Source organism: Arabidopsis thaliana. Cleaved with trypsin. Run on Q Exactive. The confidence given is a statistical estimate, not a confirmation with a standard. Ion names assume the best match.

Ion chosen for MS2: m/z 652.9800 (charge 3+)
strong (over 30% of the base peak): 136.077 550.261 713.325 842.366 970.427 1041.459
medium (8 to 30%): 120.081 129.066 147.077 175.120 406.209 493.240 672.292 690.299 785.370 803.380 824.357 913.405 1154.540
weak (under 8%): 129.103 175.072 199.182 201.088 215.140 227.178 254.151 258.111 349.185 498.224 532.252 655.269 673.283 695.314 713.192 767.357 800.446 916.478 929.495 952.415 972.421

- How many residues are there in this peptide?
  20 amino acid residues.

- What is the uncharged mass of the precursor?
  The value is 1955.918 Da, the product of (m/z − 1.00728) and 3.

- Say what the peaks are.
    175.120 y1
  349.185 y3
  406.209 y4
  493.240 y5
  550.261 y6
  713.325 y7
  842.366 y8
  913.405 y9
  970.427 y10
  1041.459 y11
  1154.540 y12
  175.072 b2
  690.299 b7
  803.380 b8
  916.478 b9
  532.252 y6-H2O
  695.314 y7-H2O
  824.357 y8-H2O
  952.415 y10-H2O
  672.292 b7-H2O
  785.370 b8-H2O
  147.077 a2
  129.066 int AG
  199.182 int II-CO
  201.088 int AE
  215.140 int TI
  227.178 int II
  258.111 int GAE
  136.077 imm Y

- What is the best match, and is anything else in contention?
  #1 SSGEDTIILAGAEYGSGSSR [very high, 99%]

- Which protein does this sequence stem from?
  Aconitate hydratase 3, mitochondrial (ACO3, Q9SIB9), residues 858 to 877 (not unique: other genes encoding it, 2).